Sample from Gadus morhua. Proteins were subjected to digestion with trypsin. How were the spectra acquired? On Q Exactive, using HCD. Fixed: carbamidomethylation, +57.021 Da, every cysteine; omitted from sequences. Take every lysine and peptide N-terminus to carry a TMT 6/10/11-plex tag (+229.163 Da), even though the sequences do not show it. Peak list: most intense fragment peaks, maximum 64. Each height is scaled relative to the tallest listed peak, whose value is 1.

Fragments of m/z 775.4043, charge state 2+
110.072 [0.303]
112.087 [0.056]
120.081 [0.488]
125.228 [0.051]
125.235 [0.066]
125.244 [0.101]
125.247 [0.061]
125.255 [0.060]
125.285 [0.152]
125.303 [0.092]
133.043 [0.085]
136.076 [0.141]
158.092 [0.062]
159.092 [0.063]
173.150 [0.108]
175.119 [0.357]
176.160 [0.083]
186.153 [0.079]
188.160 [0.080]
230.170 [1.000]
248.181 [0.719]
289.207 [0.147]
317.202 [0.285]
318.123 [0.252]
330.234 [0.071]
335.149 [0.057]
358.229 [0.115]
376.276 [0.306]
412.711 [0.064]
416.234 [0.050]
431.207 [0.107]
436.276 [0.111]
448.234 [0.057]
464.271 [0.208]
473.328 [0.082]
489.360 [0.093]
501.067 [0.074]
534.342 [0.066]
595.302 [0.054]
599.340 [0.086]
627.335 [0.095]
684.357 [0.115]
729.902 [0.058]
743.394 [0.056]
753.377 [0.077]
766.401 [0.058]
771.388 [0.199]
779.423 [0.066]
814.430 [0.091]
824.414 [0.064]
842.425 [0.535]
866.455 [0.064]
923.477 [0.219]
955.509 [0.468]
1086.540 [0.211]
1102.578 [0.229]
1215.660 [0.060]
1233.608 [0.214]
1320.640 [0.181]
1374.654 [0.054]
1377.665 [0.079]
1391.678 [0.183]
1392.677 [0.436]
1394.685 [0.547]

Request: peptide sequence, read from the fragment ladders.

With a charge of 2+, the precursor at m/z 775.4043 amounts to 1548.794 Da as a neutral molecule.

We read the y series from the C-terminus, starting from water plus a proton (19.018):
y1 175.119: +156.101 = R
y2 335.149: +160.030 = C(+57.02)
y3 448.234: +113.085 = L/I
y4 595.302: +147.068 = F
y6 779.423: +184.121 = a mass that would fit A + L/I
y7 866.455: +87.032 = S
y8 923.477: +57.022 = G
y9 1086.540: +163.063 = Y
y10 1233.608: +147.068 = F
MH+ - last y ion: 316.19 = S with the terminal +229.16

b series, read from the N-terminus, beginning at a proton (1.007):
b1 317.202: +316.195 = S with the terminal +229.16
b2 464.271: +147.069 = F
b3 627.335: +163.064 = Y
b4 684.357: +57.022 = G
b5 771.388: +87.031 = S
b6 842.425: +71.037 = A
b7 955.509: +113.084 = L/I
b8 1102.578: +147.069 = F
b9 1215.660: +113.082 = L/I
Last b ion to whole peptide (MH+, less water): 316.13 = a mass that would fit C(+57.02) + R

matched_peptide = SFYGSALFLCR; calculated_mass = 1548.796 Da. The mass differences alone cannot distinguish L from I.

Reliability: firm
Ion assignments:
230.170 → cleaved tag
842.425 → b6
120.081 → imm(F)
955.509 → b7
175.119 → y1
317.202 → b1
318.123 → y2-NH3
1102.578 → b8
923.477 → y8
1233.608 → y10
1086.540 → y9
464.271 → b2
771.388 → b5
289.207 → a1
136.076 → imm(Y)
684.357 → b4
436.276 → a2
431.207 → y3-NH3
627.335 → b3
814.430 → a6
599.340 → a3
133.043 → imm(C(cam))
753.377 → b5-H2O
779.423 → y6
824.414 → b6-H2O
866.455 → y7
158.092 → y1-NH3
1215.660 → b9
766.401 → precursor-H2O++
335.149 → y2
448.234 → y3
743.394 → a5
112.087 → imm(R-NH3)
595.302 → y4